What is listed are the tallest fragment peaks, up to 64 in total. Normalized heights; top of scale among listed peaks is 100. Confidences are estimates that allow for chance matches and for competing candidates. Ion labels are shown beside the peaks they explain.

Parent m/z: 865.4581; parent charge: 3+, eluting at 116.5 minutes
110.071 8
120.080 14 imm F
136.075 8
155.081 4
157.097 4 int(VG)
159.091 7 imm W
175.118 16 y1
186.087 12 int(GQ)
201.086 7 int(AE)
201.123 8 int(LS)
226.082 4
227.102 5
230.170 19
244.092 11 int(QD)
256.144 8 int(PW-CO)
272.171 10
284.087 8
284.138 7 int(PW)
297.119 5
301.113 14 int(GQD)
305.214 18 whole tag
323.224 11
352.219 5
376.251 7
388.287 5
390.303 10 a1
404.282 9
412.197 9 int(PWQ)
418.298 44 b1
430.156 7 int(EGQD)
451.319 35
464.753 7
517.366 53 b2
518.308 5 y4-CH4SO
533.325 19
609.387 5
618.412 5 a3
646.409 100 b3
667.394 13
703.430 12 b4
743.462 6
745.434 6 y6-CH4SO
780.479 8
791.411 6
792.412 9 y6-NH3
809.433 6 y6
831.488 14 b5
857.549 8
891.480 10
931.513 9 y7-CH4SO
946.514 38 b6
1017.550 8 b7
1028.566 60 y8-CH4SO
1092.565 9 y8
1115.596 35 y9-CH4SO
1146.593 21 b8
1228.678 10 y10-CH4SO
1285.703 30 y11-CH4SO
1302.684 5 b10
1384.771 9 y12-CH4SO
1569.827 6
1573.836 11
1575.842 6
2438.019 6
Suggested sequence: [+304.2071]-IVEGQDAEVGLSPWQVM[+15.9949]LFR, secure
Formula: C111[13C]7H185N27[15N]2O34S | Theoretical neutral mass: 2593.3535 Da | Precursor error: -0.4 ppm | Organism: Bos taurus | Neutral mass: 2593.352 Da | Residues whose order the peaks leave open: V9-G10, L11-S12, P13-W14, Q15-F19

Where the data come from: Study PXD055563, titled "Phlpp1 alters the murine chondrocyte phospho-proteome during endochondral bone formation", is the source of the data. The sample was taken from Mus musculus. Conditions of this sample: material: chondrocytes; extract: total protein (unenriched); fraction: 06. Digest: trypsin. Spectra from Orbitrap Fusion Lumos.